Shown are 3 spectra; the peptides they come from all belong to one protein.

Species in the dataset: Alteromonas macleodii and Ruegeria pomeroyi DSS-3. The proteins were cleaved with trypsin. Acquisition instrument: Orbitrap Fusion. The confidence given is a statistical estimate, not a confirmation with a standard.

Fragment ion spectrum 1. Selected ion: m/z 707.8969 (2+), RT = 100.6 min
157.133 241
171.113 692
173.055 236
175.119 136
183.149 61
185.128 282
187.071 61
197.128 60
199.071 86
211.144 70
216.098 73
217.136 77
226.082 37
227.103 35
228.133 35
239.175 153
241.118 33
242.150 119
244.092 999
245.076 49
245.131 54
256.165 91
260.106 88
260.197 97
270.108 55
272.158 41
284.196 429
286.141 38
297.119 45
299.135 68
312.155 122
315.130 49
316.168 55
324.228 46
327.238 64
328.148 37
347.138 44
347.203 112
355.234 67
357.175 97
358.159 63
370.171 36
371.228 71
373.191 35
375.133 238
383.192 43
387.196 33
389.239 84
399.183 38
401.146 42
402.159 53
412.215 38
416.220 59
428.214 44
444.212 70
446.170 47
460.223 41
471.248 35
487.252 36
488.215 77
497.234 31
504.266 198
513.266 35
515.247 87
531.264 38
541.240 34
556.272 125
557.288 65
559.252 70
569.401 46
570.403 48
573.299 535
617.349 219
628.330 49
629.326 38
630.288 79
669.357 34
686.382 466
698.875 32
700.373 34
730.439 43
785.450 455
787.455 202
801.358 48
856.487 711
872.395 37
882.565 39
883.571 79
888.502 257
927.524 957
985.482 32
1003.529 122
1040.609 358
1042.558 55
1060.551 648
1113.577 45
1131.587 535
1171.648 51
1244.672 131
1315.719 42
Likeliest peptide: VALAGDTGIIDELK
Estimated confidence: fairly confident
Lower-ranked matches: -
What each peak is: 171.11 = b2, 242.15 = internal LAG, 256.17 = internal ALA, 260.20 = y2, 272.16 = internal TGI, 284.20 = b3, 327.24 = a4, 355.23 = b4, 357.18 = internal LAGD, 358.16 = internal IDE, 371.23 = y3-H2O, 389.24 = y3, 504.27 = y4, 557.29 = y11-H2O++, 617.35 = y5, 628.33 = b7, 730.44 = y6, 787.46 = y7, 888.50 = y8, 1003.53 = y9, 1060.55 = y10, 1113.58 = y11-H2O, 1131.59 = y11, 1244.67 = y12, 1315.72 = y13
Probable co-eluting peptide: DGAMLAAVLPETAR, charge 2, m/z 707.87; its peaks: 173.06 = b2, 175.12 = y1, 244.09 = b3, 347.20 = y3, 375.13 = b4, 488.22 = b5, 559.25 = b6, 573.30 = y5, 630.29 = b7, 686.38 = y6, 785.45 = y7, 856.49 = y8, 927.52 = y9, 1040.61 = y10, 1171.65 = y11

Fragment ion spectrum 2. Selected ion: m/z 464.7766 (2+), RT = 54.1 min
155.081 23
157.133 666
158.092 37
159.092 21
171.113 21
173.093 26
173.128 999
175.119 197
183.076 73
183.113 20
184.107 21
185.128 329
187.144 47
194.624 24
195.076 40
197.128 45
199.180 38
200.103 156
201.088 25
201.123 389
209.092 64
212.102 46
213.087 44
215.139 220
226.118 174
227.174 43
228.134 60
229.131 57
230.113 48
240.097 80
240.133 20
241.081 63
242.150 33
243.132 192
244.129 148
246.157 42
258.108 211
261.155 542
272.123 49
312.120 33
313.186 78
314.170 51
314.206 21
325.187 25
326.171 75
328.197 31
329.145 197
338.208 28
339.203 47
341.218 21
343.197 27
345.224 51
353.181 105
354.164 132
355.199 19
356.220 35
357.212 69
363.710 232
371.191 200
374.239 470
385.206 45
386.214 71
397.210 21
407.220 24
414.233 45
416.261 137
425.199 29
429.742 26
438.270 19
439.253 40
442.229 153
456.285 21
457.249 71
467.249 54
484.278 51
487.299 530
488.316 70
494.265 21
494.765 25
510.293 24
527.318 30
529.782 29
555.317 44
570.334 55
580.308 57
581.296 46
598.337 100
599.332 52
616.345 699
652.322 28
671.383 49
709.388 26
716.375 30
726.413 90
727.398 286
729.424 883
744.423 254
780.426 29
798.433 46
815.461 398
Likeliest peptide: LAQEILNK
Estimated confidence: confident
Lower-ranked matches: -
What each peak is: 157.13 = a2, 185.13 = b2, 244.13 = y2-NH3, 261.16 = y2, 313.19 = b3, 329.15 = internal AQE, 338.21 = internal EIL-H2O, 341.22 = internal ILN, 353.18 = internal QEI-H2O, 356.22 = internal EIL, 357.21 = y3-NH3, 363.71 = y6-H2O++, 371.19 = internal QEI, 374.24 = y3, 414.23 = a4, 425.20 = b4-NH3, 442.23 = b4, 484.28 = internal QEIL, 527.32 = a5, 555.32 = b5, 726.41 = y6-H2O, 727.40 = y6-NH3, 744.42 = y6, 798.43 = y7-NH3, 815.46 = y7
Probable co-eluting peptide: TVIEAAVAR, charge 2, m/z 465.27; its peaks: 175.12 = y1, 201.12 = b2, 246.16 = y2, 314.21 = b3, 345.22 = y3, 416.26 = y4, 487.30 = y5, 729.42 = y7

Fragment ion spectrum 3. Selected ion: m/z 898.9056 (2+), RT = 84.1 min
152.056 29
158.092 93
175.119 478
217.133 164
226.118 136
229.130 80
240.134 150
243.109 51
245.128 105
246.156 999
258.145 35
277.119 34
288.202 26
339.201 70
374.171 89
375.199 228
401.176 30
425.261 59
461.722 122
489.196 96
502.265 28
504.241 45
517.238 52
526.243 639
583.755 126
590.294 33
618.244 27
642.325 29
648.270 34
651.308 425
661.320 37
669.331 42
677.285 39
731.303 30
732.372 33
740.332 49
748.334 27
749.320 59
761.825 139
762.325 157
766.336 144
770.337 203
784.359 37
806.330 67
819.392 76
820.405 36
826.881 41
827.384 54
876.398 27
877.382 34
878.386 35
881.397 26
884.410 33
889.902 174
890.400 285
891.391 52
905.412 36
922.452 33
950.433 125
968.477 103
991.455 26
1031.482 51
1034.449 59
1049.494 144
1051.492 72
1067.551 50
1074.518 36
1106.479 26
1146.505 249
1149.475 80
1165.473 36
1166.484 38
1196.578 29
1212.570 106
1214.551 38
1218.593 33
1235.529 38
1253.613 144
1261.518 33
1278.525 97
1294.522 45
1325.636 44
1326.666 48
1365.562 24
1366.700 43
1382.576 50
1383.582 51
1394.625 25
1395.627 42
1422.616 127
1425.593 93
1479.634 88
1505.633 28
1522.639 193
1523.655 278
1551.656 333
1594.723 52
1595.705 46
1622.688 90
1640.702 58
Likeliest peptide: GSLPFEDERDFEEAR
Estimated confidence: confident
Lower-ranked matches: -
What each peak is: 158.09 = y1-NH3, 175.12 = y1, 217.13 = internal PF-CO, 229.13 = y2-NH3, 240.13 = b3-H2O, 245.13 = internal PF, 246.16 = y2, 258.15 = b3, 277.12 = internal FE, 374.17 = internal PFE, 375.20 = y3, 401.18 = internal DER, 461.72 = y7++, 489.20 = internal PFED, 502.27 = b5, 504.24 = y4, 517.24 = y8-H2O++, 526.24 = y8++, 583.76 = y9++, 618.24 = internal PFEDE, 651.31 = y5, 761.83 = y12-NH3++, 762.33 = y12-NH3++ isotope, 766.34 = y6, 770.34 = y12++, 826.88 = y13++, 827.38 = y13++ isotope, 889.90 = precursor-H2O++, 890.40 = precursor-NH3++, 905.41 = y7-NH3, 1031.48 = b9, 1034.45 = y8-NH3, 1146.51 = b10, 1149.48 = y9-NH3, 1278.53 = y10-NH3, 1394.63 = a12, 1395.63 = a12 isotope, 1422.62 = b12, 1425.59 = y11-NH3, 1522.64 = y12-NH3, 1523.66 = a13, 1551.66 = b13, 1622.69 = b14

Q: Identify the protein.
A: Metallo-beta-lactamase family protein (SPO3036, Q5LP16, Ruegeria pomeroyi).

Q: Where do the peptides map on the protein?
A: GSLPFEDERDFEEAR (49-63), LAQEILNK (478-485), VALAGDTGIIDELK (634-647).

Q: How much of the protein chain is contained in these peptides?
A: 37 of 686 residues (5%).